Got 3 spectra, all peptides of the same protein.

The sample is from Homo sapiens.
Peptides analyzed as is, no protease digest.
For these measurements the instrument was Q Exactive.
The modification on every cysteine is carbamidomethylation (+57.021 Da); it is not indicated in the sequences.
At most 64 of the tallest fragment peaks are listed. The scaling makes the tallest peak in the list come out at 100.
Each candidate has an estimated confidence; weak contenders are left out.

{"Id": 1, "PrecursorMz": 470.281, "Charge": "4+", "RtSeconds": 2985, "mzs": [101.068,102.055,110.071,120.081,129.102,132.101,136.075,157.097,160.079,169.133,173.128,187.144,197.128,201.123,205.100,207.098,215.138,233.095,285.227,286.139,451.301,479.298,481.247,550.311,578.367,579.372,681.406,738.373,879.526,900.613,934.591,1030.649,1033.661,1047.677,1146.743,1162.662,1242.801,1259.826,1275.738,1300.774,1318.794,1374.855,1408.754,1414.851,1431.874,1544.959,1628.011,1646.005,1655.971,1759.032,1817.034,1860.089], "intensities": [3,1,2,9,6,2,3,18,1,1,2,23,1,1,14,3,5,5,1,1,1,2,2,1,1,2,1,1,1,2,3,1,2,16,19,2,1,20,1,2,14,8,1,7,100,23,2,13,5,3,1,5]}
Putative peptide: TMTLGDIVFKRISKRI
P(correct): 0.99
Not ruled out: none in contention
Peak assignments: 120.081 F immonium, 132.101 y(1), 173.128 IS-28 internal, 187.144 TL-28 internal, 197.128 TL-18 internal, 201.123 IS internal, 205.100 a(2), 215.138 TL internal, 233.095 b(2), 286.139 LGD internal, 900.613 y(7), 1030.649 y(8)-17, 1047.677 y(8), 1146.743 y(9), 1242.801 y(10)-17, 1259.826 y(10), 1374.855 y(11), 1414.851 y(12)-17, 1431.874 y(12), 1544.959 y(13), 1646.005 y(14), 1759.032 y(15)-18

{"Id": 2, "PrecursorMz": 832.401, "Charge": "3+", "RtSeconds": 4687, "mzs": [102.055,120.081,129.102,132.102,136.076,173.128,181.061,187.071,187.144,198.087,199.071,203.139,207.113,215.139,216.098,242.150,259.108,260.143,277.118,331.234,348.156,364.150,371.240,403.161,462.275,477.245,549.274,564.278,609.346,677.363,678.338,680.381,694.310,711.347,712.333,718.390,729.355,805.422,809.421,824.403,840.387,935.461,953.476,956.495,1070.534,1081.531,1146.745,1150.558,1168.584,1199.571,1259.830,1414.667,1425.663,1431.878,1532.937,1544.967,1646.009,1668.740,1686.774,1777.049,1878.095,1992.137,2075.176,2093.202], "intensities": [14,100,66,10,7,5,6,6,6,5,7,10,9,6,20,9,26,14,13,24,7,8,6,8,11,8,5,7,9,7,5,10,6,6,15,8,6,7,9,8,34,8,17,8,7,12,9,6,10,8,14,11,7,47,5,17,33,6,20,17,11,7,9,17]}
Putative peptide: [Acetyl]-SFSGKYQLQSQENFEAFMKAI
P(correct): 0.99
Not ruled out: none in contention
Peak assignments: 102.055 a(1), 120.081 F immonium, 132.102 y(1), 136.076 Y immonium, 198.087 QS-18 internal, 203.139 y(2), 216.098 QS internal, 242.150 QL internal, 259.108 b(2)-18, 260.143 MK internal, 277.118 b(2), 331.234 y(3), 348.156 b(6)-17(2+), 364.150 b(3), 403.161 b(4)-18, 462.275 y(4), 477.245 b(8)(2+), 549.274 b(5), 609.346 y(5), 680.381 y(6), 712.333 b(6), 809.421 y(7), 840.387 b(7), 935.461 b(8)-18, 953.476 b(8), 956.495 y(8), 1070.534 y(9), 1081.531 b(9), 1150.558 b(10)-18, 1199.571 y(10), 1414.667 y(12), 1425.663 b(12), 1686.774 b(14)

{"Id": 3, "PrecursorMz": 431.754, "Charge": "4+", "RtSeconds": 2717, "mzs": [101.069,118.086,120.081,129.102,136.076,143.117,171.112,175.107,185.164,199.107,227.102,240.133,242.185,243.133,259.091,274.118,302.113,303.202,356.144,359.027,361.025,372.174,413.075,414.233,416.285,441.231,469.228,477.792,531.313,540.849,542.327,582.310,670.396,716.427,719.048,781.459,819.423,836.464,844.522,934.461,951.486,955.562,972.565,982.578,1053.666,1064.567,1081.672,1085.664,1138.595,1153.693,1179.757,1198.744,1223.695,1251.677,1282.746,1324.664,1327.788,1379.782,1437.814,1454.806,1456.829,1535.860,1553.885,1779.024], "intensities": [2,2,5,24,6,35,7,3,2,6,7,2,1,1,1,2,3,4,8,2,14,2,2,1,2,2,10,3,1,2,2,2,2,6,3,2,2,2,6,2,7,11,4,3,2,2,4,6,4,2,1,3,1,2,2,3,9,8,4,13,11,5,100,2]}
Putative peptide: GLPEELIQKGKDIKGV
P(correct): 0.99
Not ruled out: none in contention
Peak assignments: 101.069 Q immonium, 118.086 y(1), 143.117 a(2), 171.112 b(2), 175.107 y(2), 199.107 PE-28 internal, 227.102 PE internal, 242.185 IK internal, 243.133 EL internal, 259.091 EE internal, 303.202 y(3), 356.144 PEE internal, 372.174 EEL internal, 414.233 GKDI internal, 416.285 y(4), 469.228 LPEE internal, 477.792 y(9)-18(2+), 531.313 y(5), 582.310 PEELI internal, 716.427 y(7), 844.522 y(8), 955.562 y(9)-17, 1085.664 y(10), 1198.744 y(11), 1327.788 y(12), 1456.829 y(13), 1553.885 y(14)

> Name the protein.
Fatty acid-binding protein, liver (FABP1, P07148).

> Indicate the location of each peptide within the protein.
SFSGKYQLQSQENFEAFMKAI (2-22), GLPEELIQKGKDIKGV (23-38), TMTLGDIVFKRISKRI (112-127).

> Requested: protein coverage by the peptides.
Residues covered: 53; residues in the protein: 127; coverage: 42%.